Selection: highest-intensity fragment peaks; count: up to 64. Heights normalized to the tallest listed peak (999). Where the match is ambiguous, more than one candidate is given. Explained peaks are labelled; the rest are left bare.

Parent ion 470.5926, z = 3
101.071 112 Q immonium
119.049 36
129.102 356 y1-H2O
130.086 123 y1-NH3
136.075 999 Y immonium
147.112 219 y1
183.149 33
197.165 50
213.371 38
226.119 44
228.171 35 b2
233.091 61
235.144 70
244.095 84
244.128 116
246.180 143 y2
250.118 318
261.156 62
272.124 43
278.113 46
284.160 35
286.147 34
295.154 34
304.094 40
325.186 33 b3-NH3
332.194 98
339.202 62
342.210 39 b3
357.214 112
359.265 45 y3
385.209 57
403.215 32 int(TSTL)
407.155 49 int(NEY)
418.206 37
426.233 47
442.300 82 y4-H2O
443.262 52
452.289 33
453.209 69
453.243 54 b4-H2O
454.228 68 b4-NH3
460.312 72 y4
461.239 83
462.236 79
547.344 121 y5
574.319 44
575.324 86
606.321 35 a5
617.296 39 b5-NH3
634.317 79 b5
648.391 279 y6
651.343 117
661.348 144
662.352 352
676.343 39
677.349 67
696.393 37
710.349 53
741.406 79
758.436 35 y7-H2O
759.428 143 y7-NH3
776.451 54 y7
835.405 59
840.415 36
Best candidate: KVNEYQTSTLVK
Conf.: 0.99
Modified residues: none | Stretches of unproven order: K1-V2, E4-Y5
Likely interfering peptide: NYSIEAGGK/2 at m/z 469.73, with y3 261.16, b2 278.11, y4 332.19, y6 574.32, y7 661.35

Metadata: Sample organism: Maribacter sp. MAR_2009_72. Digest: trypsin. Instrument: Q Exactive HF; fragmentation: HCD.